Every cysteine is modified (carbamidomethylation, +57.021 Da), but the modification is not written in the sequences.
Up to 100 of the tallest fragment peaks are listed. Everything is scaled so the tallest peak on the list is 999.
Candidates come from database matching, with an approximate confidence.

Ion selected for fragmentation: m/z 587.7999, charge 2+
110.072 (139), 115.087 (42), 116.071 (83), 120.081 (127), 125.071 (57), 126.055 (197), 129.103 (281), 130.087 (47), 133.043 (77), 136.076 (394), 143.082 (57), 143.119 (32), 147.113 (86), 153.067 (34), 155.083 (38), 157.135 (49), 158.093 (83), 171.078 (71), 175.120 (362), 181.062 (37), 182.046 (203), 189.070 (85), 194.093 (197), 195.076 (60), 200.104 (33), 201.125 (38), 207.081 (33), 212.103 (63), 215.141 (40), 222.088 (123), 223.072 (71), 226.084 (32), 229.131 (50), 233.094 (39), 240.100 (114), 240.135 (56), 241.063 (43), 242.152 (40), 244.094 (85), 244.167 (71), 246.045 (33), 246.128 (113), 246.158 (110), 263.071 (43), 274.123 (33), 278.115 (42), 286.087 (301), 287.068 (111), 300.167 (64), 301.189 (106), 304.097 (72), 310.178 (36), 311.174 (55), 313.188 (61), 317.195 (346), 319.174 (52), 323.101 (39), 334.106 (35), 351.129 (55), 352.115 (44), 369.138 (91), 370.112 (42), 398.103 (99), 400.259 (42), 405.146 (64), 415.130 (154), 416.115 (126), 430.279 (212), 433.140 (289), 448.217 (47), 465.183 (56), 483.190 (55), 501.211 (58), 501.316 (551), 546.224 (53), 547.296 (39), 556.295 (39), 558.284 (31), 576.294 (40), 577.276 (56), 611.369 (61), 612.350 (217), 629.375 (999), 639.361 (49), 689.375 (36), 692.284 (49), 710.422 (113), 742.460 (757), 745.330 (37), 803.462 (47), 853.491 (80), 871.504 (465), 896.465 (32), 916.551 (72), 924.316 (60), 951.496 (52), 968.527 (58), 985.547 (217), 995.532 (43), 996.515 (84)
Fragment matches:
AA-CO internal	115.09
AA internal	143.08
y1-NH3	158.09
y1	175.12
QA internal	200.10
NE-H2O internal	226.08
y2-NH3	229.13
b2-CH4SO	240.10
IQ internal	242.15
NE internal	244.09
y2	246.16
b2-H2O	286.09
b2-NH3	287.07
y3-NH3	300.17
b2	304.10
IQA internal	313.19
y3	317.20
a3	405.15
b3-H2O	415.13
b3-NH3	416.12
y4	430.28
b3	433.14
y5	501.32
b4	546.22
y6-NH3	612.35
y6	629.38
y7	742.46
y8-H2O	853.49
y8	871.50
y9-NH3	968.53
y9	985.55
Assignment: [+42.0106]-M[+15.9949]NEIQAIAAR
Confidence: 90%
Elemental formula: C48H83N15O17S
Calculated mass: 1173.5812 Da
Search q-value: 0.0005

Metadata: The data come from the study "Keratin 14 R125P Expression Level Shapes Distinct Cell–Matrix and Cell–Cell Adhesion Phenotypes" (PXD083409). Sample from Homo sapiens. Conditions of this sample: material: integrin adhesion complexes from keratinocytes; time: 72 h culture; extract: DTBP-crosslinked integrin adhesion complex isolation, in-gel trypsin digestion. Peptides were generated by digestion with trypsin. What were the spectra measured on? Q Exactive HF.